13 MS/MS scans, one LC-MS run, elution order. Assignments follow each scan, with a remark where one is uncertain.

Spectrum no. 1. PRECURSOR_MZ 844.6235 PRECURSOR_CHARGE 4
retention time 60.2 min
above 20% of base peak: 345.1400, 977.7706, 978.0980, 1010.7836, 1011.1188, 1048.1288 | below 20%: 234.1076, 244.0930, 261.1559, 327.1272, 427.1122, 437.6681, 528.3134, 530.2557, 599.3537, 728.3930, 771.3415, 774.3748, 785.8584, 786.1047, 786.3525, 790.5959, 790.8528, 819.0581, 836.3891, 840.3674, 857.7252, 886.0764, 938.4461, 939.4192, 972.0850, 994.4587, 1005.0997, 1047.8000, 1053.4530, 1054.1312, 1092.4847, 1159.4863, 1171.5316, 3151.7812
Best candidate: TDQVDC(cam)SDLSEHN(deam)GLDREESMEVEAPVANK
Est. probability: 65%
Close rivals: TDQVDC(cam)SDLSEHNGLDREESMEVEAPVANK at M+1, 25%
Ions assigned for the leading candidate:
261.1559: y(2)
528.3134: y(5)
599.3537: y(6)
728.3930: y(7)
530.2557: y(14)^3
1171.5316: y(21)^2
819.0581: y(22)^3
978.0980: y(26)^3
1011.1188: y(27)^3
790.5959: y(28)^4
345.1400: b(3)
327.1272: b(3)-H2O
840.3674: p-NH3^4
244.0930: int DQ
790.8528: y(28)^4 13C

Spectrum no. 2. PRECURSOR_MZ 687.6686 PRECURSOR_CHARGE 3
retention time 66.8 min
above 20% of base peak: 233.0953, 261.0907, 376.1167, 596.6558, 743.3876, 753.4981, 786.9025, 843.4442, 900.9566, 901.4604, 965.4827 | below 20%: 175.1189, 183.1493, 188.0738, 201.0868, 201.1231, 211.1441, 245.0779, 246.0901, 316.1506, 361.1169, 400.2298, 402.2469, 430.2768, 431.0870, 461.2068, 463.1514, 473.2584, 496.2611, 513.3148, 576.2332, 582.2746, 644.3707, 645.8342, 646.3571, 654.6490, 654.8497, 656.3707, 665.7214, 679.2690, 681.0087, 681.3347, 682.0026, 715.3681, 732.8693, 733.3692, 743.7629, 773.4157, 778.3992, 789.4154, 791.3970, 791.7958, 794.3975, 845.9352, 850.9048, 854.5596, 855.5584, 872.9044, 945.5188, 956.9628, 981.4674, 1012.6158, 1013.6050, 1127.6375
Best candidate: MEDISPVQTDALDSVRER
Est. probability: 90%
Modifications: none
Formula: C84H141N25O33S
Monoisotopic mass: 2059.9844 Da
Matched intensity: 60%
Order not shown by the fragments: P6-D10, A11-D13, S14-E17
Ions assigned:
175.1189: y(1)
646.3571: y(5)
945.5188: y(8)
473.2584: y(8)^2
743.3876: y(13)^2
786.9025: y(14)^2
843.4442: y(15)^2
900.9566: y(16)^2
965.4827: y(17)^2
261.0907: b(2)
376.1167: b(3)
576.2332: b(5)
956.9628: y(17)-NH3^2
233.0953: a(2)
201.1231: int IS
245.0779: int ED
316.1506: int DIS
901.4604: y(16)^2 13C

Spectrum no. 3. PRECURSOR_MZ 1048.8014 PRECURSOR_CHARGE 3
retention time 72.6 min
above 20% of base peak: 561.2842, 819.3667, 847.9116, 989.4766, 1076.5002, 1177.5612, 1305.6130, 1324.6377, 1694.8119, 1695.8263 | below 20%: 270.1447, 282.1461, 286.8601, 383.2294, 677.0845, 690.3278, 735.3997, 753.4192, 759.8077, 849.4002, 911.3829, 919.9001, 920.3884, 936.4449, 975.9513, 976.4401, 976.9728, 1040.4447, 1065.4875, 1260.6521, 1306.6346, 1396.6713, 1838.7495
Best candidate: EDSEFTKVEMDNLDNAQTSGIEEPSETK at M+1
Est. probability: 90%
Modifications: none
Formula: C129H203N33O56S
Monoisotopic mass: 3142.3772 Da
Matched intensity: 49%
Order not shown by the fragments: E1-V8, M10-A16, G20-I21, P24-K28
Ions assigned:
561.2842: y(5)
690.3278: y(6)
819.3667: y(7)
989.4766: y(9)
1076.5002: y(10)
1177.5612: y(11)
1305.6130: y(12)
936.4449: b(8)
1065.4875: b(9)
1838.7495: b(16)
919.9001: b(16)^2
911.3829: b(16)-NH3^2

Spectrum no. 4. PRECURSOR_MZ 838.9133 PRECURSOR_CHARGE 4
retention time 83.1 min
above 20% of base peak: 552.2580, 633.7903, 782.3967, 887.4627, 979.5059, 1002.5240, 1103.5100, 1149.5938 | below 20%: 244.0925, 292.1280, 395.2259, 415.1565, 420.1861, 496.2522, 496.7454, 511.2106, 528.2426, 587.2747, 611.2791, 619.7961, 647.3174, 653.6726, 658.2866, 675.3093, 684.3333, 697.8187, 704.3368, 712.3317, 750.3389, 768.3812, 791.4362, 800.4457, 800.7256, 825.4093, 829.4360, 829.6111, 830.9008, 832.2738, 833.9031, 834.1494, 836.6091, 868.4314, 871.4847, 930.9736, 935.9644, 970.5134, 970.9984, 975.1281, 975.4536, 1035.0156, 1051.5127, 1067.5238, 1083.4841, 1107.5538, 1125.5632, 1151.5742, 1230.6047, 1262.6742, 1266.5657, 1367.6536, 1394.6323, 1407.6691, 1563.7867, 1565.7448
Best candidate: AEETRYPQQYQPSPLPVHYELLTDGYTR at M+1
Est. probability: 90%
Modifications: none
Formula: C151H223N39O48
Monoisotopic mass: 3350.6208 Da
Matched intensity: 56%
Order not shown by the fragments: A1-R5, P7-Q8, P14-L15, P16-V17, E20-L21, G25-R28
Ions assigned:
496.2522: y(4)
611.2791: y(5)
712.3317: y(6)
825.4093: y(7)
1067.5238: y(9)
1230.6047: y(10)
1367.6536: y(11)
684.3333: y(11)^2
1563.7867: y(13)
782.3967: y(13)^2
887.4627: y(15)^2
930.9736: y(16)^2
979.5059: y(17)^2
587.2747: b(5)
750.3389: b(6)
975.4536: b(8)
1103.5100: b(9)
552.2580: b(9)^2
1266.5657: b(10)
633.7903: b(10)^2
1394.6323: b(11)
697.8187: b(11)^2
970.5134: y(17)-H2O^2
970.9984: y(17)-NH3^2
1035.0156: y(18)-NH3^2
834.1494: p-H2O^4
292.1280: int QY
395.2259: int PSPL
420.1861: int QQY

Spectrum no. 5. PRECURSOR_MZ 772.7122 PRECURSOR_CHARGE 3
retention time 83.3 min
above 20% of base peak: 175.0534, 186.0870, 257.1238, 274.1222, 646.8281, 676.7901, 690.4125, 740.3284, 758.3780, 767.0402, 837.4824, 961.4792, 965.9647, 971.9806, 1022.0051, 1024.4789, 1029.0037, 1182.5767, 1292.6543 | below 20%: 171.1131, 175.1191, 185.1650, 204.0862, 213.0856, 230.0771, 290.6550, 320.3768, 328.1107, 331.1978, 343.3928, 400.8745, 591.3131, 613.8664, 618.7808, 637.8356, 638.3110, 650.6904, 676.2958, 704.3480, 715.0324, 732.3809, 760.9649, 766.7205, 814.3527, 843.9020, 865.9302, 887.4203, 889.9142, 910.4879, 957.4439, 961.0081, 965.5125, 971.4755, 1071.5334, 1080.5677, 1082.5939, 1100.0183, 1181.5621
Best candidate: (carb)-MVLSRPC(cam)HPDDQFTTSILR
Est. probability: 99%
Modifications: carbamylation on the N-terminus and carbamidomethylation on C7
Formula: C98H158N30O31S2
Monoisotopic mass: 2315.1151 Da
Matched intensity: 48%
Order not shown by the fragments: L3-R5, P6-C7, P9-D10, T14-L18
Ions assigned:
175.1191: y(1)
690.4125: y(6)
837.4824: y(7)
1080.5677: y(9)
1292.6543: y(11)
646.8281: y(11)^2
843.9020: y(14)^2
1022.0051: y(17)^2
1071.5334: y(18)^2
175.0534: b(1)
274.1222: b(2)
887.4203: b(7)
1024.4789: b(8)
618.7808: b(10)^2
676.2958: b(11)^2
740.3284: b(12)^2
638.3110: y(11)-NH3^2
767.0402: p-NH3^3
213.0856: int PD
328.1107: int PDD

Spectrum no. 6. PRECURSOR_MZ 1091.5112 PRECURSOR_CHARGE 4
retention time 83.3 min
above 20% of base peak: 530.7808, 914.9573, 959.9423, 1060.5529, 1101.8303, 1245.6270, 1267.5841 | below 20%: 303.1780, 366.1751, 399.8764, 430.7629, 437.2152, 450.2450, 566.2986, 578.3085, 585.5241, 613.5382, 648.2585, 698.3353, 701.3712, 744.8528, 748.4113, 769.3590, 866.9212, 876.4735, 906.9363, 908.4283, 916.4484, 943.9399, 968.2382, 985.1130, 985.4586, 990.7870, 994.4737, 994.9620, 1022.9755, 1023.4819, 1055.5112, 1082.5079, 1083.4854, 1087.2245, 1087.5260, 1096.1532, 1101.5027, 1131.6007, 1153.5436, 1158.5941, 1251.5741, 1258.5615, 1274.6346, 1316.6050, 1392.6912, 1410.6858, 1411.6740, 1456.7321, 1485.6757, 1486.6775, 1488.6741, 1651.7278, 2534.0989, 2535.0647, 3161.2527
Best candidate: FDNHPSQRLESVSFNQTGPYNDPPGNAFNAPSQGLQFQR at M+1
Est. probability: 85%
Modifications: none
Formula: C191H277N57O62
Monoisotopic mass: 4361.0275 Da
Matched intensity: 64%
Order not shown by the fragments: F1-V12, S13-Q16, P19-D22, P23-A27, P31-S32, G34-L35, Q38-R39
Ions assigned:
303.1780: y(2)
450.2450: y(3)
578.3085: y(4)
748.4113: y(6)
876.4735: y(7)
1060.5529: y(9)
530.7808: y(9)^2
1131.6007: y(10)
566.2986: y(10)^2
1245.6270: y(11)
1392.6912: y(12)
914.9573: y(17)^2
1410.6858: b(12)
943.9399: b(16)^2
994.4737: b(17)^2
1022.9755: b(18)^2
2534.0989: b(22)
1267.5841: b(22)^2
1485.6757: b(27)^2
990.7870: b(27)^3
1651.7278: b(30)^2
1101.5027: b(30)^3
985.4586: b(17)-H2O^2
1258.5615: b(22)-H2O^2
366.1751: int PPGN
437.2152: int PPGNA
1023.4819: b(18)^2 13C
1101.8303: b(30)^3 13C

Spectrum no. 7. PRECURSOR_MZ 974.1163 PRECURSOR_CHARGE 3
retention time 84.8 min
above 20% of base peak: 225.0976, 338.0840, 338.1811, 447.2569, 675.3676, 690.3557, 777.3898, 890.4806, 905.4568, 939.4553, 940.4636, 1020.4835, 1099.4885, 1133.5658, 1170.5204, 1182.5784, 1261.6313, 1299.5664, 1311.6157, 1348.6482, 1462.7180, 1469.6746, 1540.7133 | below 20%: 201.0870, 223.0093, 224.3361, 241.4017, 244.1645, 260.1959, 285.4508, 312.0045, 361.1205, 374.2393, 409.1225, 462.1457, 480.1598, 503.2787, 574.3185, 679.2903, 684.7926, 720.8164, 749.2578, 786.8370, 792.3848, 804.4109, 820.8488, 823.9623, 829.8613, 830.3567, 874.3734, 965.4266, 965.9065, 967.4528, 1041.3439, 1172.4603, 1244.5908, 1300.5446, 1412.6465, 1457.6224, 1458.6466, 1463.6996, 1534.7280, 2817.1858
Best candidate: SHLPEDLFC(cam)AESANSQIDTETAENLK at M+1
Est. probability: 90%
Modifications: carbamidomethylation on C9
Formula: C122H191N33O48S
Monoisotopic mass: 2918.3240 Da
Matched intensity: 51%
Order not shown by the fragments: S1-H2, P4-L7, S12-A13, L25-K26
Ions assigned:
260.1959: y(2)
374.2393: y(3)
503.2787: y(4)
574.3185: y(5)
675.3676: y(6)
804.4109: y(7)
905.4568: y(8)
1020.4835: y(9)
1133.5658: y(10)
1261.6313: y(11)
1348.6482: y(12)
1462.7180: y(13)
225.0976: b(2)
338.1811: b(3)
792.3848: b(7)
939.4553: b(8)
1099.4885: b(9)
1170.5204: b(10)
1299.5664: b(11)
1457.6224: b(13)
829.8613: b(15)^2
1244.5908: y(11)-NH3
684.7926: b(12)-H2O^2
820.8488: b(15)-H2O^2
201.0870: int AE
830.3567: b(15)^2 13C
940.4636: b(8) 13C

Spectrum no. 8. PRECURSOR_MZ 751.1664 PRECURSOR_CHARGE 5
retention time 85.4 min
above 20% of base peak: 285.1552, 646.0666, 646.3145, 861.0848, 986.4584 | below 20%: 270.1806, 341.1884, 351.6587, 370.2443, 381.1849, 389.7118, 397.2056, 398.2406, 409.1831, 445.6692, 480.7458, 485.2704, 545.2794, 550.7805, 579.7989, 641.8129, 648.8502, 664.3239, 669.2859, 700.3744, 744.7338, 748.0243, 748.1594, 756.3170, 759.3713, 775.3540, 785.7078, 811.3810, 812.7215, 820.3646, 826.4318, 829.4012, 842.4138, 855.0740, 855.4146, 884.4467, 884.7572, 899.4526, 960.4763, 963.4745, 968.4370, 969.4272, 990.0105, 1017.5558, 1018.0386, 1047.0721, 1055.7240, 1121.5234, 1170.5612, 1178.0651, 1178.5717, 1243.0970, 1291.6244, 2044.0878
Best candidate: GINLSSGDQNLAPEIGMQEIALHSGEEPHAEEHLK at M+1
Est. probability: 75%
Close rivals: GINLSSGDQNLAPEIGMQ(deam)EIALHSGEEPHAEEHLK, 15%
Ions assigned for the leading candidate:
960.4763: y(8)
480.7458: y(8)^2
545.2794: y(9)^2
842.4138: y(15)^2
963.4745: y(17)^2
1121.5234: y(20)^2
748.0243: y(20)^3
1178.0651: y(21)^2
785.7078: y(21)^3
861.0848: y(23)^3
884.7572: y(24)^3
285.1552: b(3)
398.2406: b(4)
485.2704: b(5)
986.4584: b(10)
1170.5612: b(12)
968.4370: b(10)-H2O
969.4272: b(10)-NH3
370.2443: a(4)
397.2056: int PEIG
1178.5717: y(21)^2 13C

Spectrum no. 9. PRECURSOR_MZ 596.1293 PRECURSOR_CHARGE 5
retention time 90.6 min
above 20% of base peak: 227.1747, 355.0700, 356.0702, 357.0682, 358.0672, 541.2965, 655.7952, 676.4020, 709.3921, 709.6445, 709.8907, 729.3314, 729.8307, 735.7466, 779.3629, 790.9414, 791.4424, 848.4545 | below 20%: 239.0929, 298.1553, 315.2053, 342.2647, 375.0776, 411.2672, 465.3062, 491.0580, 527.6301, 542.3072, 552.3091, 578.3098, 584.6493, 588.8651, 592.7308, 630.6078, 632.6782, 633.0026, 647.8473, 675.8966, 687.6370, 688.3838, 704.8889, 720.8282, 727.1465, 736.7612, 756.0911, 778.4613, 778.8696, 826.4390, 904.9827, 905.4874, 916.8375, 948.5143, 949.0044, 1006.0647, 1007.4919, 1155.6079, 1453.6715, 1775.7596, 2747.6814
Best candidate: AASDIWKPVLSIDTEPRKPALFPEPAK
Est. probability: 90%
Modifications: none
Formula: C138H218N34O39
Monoisotopic mass: 2975.6120 Da
Matched intensity: 20%
Order not shown by the fragments: A1-K7, P8-L10, S11-I12, T14-E15, P16-F22, P23-E24, P25-K27
Ions assigned:
315.2053: y(3)
541.2965: y(5)
675.8966: y(12)^2
790.9414: y(14)^2
527.6301: y(14)^3
848.4545: y(15)^2
948.5143: y(17)^2
632.6782: y(17)^3
735.7466: y(20)^3
791.4424: y(14)^2 13C

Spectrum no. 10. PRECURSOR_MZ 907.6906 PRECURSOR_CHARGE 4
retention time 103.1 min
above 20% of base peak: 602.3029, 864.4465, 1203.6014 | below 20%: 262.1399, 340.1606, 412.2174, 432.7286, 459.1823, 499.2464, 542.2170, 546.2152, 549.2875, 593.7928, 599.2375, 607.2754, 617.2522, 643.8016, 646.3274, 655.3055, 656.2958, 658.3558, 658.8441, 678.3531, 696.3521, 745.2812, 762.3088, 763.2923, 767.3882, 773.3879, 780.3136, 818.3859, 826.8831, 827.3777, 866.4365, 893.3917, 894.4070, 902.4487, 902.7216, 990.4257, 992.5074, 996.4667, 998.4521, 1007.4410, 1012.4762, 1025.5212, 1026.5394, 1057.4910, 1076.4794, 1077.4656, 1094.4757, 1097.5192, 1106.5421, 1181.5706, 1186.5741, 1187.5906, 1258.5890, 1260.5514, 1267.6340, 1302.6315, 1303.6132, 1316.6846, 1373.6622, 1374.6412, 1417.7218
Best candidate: TSQNDAYLNSPSLNFVTDNQTLPNQPAFSSIDK at M+1
Est. probability: 85%
Modifications: none
Formula: C157H240N42O57
Monoisotopic mass: 3625.7172 Da
Matched intensity: 71%
Order not shown by the fragments: T1-D5, P11-Q20, S29-I31, D32-K33
Ions assigned:
262.1399: y(2)
549.2875: y(5)
696.3521: y(6)
767.3882: y(7)
864.4465: y(8)
432.7286: y(8)^2
992.5074: y(9)
1106.5421: y(10)
1203.6014: y(11)
602.3029: y(11)^2
1316.6846: y(12)
658.8441: y(12)^2
1417.7218: y(13)
546.2152: b(5)
617.2522: b(6)
780.3136: b(7)
893.3917: b(8)
1007.4410: b(9)
1094.4757: b(10)
678.3531: y(6)-H2O
1186.5741: y(11)-NH3
593.7928: y(11)-NH3^2
599.2375: b(6)-H2O
762.3088: b(7)-H2O
763.2923: b(7)-NH3
990.4257: b(9)-NH3
1260.5514: b(12)-H2O
340.1606: int PNQ
412.2174: int LNSP
459.1823: int TDNQ
658.3558: int PSLNFV

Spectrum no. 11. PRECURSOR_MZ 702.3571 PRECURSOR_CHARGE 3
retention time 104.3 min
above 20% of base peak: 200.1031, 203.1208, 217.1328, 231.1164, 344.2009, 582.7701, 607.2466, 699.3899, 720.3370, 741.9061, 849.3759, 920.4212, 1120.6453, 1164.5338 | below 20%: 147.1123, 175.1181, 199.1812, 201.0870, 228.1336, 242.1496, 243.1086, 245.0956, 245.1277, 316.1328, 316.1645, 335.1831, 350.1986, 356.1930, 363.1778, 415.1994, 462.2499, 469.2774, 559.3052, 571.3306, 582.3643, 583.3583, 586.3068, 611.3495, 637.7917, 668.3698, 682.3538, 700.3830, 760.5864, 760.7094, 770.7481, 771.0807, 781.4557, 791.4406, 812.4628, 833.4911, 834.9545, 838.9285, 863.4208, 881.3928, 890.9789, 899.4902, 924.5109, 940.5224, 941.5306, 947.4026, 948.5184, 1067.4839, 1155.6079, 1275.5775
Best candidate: MVIINQLQPFAEIC(cam)NDAK at M+1
Est. probability: 90%
Modifications: carbamidomethylation on C14
Formula: C92H150N24O28S2
Monoisotopic mass: 2103.0493 Da
Matched intensity: 61%
Order not shown by the fragments: M1-V2, I4-N5, C14-A17
Ions assigned:
147.1123: y(1)
607.2466: y(5)
720.3370: y(6)
849.3759: y(7)
920.4212: y(8)
1067.4839: y(9)
1164.5338: y(10)
582.7701: y(10)^2
231.1164: b(2)
344.2009: b(3)
571.3306: b(5)
699.3899: b(6)
812.4628: b(7)
940.5224: b(8)
1275.5775: y(11)-NH3
637.7917: y(11)-H2O^2
682.3538: b(6)-NH3
203.1208: a(2)
201.0870: int AE
217.1328: int PF-CO
228.1336: int IN
242.1496: int QL
243.1086: int NQ
245.1277: int PF
316.1645: int PFA
356.1930: int INQ
469.2774: int IINQ
941.5306: b(8) 13C

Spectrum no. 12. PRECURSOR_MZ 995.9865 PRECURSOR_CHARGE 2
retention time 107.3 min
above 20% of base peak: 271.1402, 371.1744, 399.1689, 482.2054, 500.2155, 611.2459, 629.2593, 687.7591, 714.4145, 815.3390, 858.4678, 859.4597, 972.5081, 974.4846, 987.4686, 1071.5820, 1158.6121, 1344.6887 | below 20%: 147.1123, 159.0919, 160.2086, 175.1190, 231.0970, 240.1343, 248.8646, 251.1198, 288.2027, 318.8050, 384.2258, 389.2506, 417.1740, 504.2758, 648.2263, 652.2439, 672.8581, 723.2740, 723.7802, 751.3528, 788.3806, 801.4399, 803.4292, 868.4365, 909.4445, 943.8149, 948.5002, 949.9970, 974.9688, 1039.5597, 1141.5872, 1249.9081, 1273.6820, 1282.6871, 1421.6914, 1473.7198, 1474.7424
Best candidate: QMGVTEWSVNGSPIDTLR at M+1
Est. probability: 85%
Modifications: none
Formula: C85H136N24O29S
Monoisotopic mass: 1988.9626 Da
Matched intensity: 59%
Order not shown by the fragments: Q1-T5, P13-I14
Ions assigned:
175.1190: y(1)
288.2027: y(2)
389.2506: y(3)
504.2758: y(4)
714.4145: y(6)
801.4399: y(7)
858.4678: y(8)
972.5081: y(9)
1071.5820: y(10)
1158.6121: y(11)
1344.6887: y(12)
1473.7198: y(13)
1141.5872: y(11)-NH3
399.1689: b(4)-NH3
500.2155: b(5)-NH3
629.2593: b(6)-NH3
815.3390: b(7)-NH3
231.0970: int TE
271.1402: int VNG
417.1740: int TEW
159.0919: imm W

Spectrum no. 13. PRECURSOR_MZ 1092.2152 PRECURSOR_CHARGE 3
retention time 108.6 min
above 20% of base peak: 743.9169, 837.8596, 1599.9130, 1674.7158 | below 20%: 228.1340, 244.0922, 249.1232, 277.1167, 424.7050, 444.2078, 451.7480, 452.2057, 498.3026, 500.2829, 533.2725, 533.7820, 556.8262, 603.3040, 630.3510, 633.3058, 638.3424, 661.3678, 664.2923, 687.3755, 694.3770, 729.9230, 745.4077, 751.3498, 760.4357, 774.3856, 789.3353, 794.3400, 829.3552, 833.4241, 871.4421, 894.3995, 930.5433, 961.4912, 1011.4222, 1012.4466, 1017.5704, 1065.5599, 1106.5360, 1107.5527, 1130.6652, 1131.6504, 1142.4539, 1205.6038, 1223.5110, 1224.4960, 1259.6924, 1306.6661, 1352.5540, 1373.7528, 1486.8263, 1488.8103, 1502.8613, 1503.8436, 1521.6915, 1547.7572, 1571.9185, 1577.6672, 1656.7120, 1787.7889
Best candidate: ERLVYVGISIENIIPPQEPDFSEDQEEK at M+1
Est. probability: 90%
Modifications: none
Formula: C145H225N35O51
Monoisotopic mass: 3272.6089 Da
Matched intensity: 75%
Order not shown by the fragments: E1-V4, G7-I8, P16-Q17, P19-D20, F21-K28
Ions assigned:
1011.4222: y(8)
1223.5110: y(10)
1352.5540: y(11)
1577.6672: y(13)
789.3353: y(13)^2
1674.7158: y(14)
837.8596: y(14)^2
1787.7889: y(15)
894.3995: y(15)^2
498.3026: b(4)
661.3678: b(5)
760.4357: b(6)
930.5433: b(8)
1017.5704: b(9)
1130.6652: b(10)
1259.6924: b(11)
630.3510: b(11)^2
1373.7528: b(12)
687.3755: b(12)^2
1486.8263: b(13)
743.9169: b(13)^2
1599.9130: b(14)
1656.7120: y(14)-H2O
829.3552: y(14)-NH3^2
500.2829: b(9)-H2O^2
556.8262: b(10)-H2O^2
1571.9185: a(14)
228.1340: int NI
244.0922: int EN
444.2078: int SIEN
664.2923: int PPQEPD

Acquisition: The sample was taken from Homo sapiens. Conditions of this sample: strain: U2OS; treatment: hydroxyurea; time: 2 h; extract: His10-SUMO-2 conjugate purification (denaturing). Digestion was done with trypsin. Fragmentation type: HCD.